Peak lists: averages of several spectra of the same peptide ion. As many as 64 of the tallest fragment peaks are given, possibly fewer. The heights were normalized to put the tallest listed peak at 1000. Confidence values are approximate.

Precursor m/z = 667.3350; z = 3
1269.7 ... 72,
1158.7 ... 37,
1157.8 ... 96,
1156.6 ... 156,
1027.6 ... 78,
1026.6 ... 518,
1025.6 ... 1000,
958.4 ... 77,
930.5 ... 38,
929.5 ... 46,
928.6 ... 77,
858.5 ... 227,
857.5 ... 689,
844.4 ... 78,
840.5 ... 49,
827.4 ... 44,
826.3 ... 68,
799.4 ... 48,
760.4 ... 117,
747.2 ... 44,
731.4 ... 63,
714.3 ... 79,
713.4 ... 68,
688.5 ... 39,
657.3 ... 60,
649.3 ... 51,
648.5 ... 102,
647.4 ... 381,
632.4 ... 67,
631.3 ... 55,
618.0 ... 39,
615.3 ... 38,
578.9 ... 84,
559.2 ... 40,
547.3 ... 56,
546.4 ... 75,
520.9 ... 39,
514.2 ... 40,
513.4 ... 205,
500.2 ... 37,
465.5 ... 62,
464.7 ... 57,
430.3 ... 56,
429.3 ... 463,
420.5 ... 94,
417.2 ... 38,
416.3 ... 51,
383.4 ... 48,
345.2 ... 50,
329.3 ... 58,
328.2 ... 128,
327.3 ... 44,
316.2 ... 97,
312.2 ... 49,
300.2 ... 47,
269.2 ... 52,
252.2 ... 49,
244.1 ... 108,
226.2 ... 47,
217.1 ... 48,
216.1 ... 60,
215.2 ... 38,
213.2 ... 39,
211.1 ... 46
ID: ATNETDVLMPAPITYAHR, probability 0.99
Formula: C87H138N24O28S
Intensity explained: 72%
Cleavages seen: 12 of 17
Source protein: S-adenosylmethionine synthase (metK, P0A817)
Order taken from the database: A1-E4, T5-D6, H17-R18
Peaks accounted for:
m/z 269.2: b3-H2O
m/z 312.2: y2
m/z 383.4: y3
m/z 416.3: b4
m/z 429.3: y7 2+
m/z 500.2: b5-NH3
m/z 513.4: y9 2+
m/z 546.4: y4
m/z 578.9: y10 2+
m/z 615.3: b6-NH3
m/z 632.4: b6
m/z 647.4: y5
m/z 648.5: y5 iso1
m/z 713.4: b7-H2O
m/z 714.3: b7-NH3
m/z 731.4: b7
m/z 760.4: y6
m/z 840.5: y7-NH3
m/z 844.4: b8
m/z 857.5: y7
m/z 858.5: y7 iso1
m/z 928.6: y8
m/z 929.5: y8 iso1
m/z 958.4: b9-NH3
m/z 1025.6: y9
m/z 1026.6: y9 iso1
m/z 1156.6: y10
m/z 1157.8: y10 iso1
m/z 1269.7: y11

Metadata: The sample was sourced from Escherichia coli. The spectra were recorded with HCD fragmentation. MS2 resolution: low (0.5 m/z tolerance).